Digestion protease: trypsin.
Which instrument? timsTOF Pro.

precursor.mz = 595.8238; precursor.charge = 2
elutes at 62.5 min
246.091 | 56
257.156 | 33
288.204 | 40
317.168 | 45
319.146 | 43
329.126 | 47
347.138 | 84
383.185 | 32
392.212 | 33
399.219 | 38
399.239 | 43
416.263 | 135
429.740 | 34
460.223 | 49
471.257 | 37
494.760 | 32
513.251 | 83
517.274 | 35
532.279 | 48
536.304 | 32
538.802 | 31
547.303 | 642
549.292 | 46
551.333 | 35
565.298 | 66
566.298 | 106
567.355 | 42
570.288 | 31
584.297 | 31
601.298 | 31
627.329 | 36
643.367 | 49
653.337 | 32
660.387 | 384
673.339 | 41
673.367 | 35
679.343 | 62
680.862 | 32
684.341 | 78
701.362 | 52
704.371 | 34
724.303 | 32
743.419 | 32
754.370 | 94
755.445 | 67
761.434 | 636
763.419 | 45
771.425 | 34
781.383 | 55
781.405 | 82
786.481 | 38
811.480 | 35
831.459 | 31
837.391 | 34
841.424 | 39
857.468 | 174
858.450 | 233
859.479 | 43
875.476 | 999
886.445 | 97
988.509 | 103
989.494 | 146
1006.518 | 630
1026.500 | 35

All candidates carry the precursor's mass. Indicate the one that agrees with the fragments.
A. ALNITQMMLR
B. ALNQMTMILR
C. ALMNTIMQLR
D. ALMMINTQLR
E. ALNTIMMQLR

The answer is C. Matched b and y ions: 2 for A, 2 for B, 7 for C, 4 for D and 4 for E.

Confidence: very high
What each peak is:
246.091 → int(MN)
288.204 → y2
329.126 → int(MNT-H2O)
347.138 → int(MNT)
399.239 → y3-NH3
416.263 → y3
460.223 → int(LMNT)
494.760 → y8-H2O++
513.251 → b5-H2O
547.303 → y4
660.387 → y5
743.419 → y6-H2O
761.434 → y6
857.468 → y7-H2O
858.450 → y7-NH3
875.476 → y7
988.509 → y8-H2O
989.494 → y8-NH3
1006.518 → y8